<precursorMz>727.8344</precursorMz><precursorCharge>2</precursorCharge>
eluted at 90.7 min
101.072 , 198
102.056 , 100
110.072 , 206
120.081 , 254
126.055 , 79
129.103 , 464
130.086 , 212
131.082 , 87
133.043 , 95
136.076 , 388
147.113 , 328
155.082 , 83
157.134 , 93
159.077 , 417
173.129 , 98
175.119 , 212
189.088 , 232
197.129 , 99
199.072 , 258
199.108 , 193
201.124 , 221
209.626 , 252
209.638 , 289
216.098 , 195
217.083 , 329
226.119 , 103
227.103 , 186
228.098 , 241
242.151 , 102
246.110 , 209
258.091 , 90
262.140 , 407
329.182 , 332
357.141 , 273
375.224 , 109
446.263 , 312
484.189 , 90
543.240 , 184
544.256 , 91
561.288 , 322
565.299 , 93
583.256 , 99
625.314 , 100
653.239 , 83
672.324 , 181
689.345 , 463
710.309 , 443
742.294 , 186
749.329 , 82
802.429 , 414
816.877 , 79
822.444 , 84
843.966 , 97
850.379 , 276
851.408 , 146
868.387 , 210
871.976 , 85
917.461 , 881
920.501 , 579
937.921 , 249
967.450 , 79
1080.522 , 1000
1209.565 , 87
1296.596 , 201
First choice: TGSQ[+0.9840]YDIQDAIDK
Reliability: very strong, 99%
Precursor mass error: -2.1 ppm | Explained intensity: 56% | Protein: Desmoplakin (DSP, P15924) | Taxon: Homo sapiens | Stretches of unproven order: T1-G2
Interpreted peaks: 147.113 = y1 | 262.140 = y2 | 375.224 = y3 | 446.263 = y4 | 561.288 = y5 | 689.345 = y6 | 802.429 = y7 | 917.461 = y8 | 1080.522 = y9 | 1209.565 = y10 | 1296.596 = y11 | 159.077 = b2 | 246.110 = b3 | 653.239 = b6 | 129.103 = y1-H2O | 130.086 = y1-NH3 | 672.324 = y6-NH3 | 228.098 = b3-H2O | 357.141 = b4-H2O | 131.082 = a2 | 189.088 = int SQ[+0.9840]-CO | 199.072 = int SQ[+0.9840]-H2O | 217.083 = int SQ[+0.9840] | 242.151 = int IQ | 101.072 = imm. Q | 136.076 = imm. Y

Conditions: The sample was obtained from Homo sapiens. The sample: material: stimulated saliva; extract: LysC and trypsin digest; method: nano-LC C18 reversed phase, Q Exactive HF, top12 DDA HCD. Peptides were generated by digestion with trypsin. Spectra were acquired by HCD fragmentation.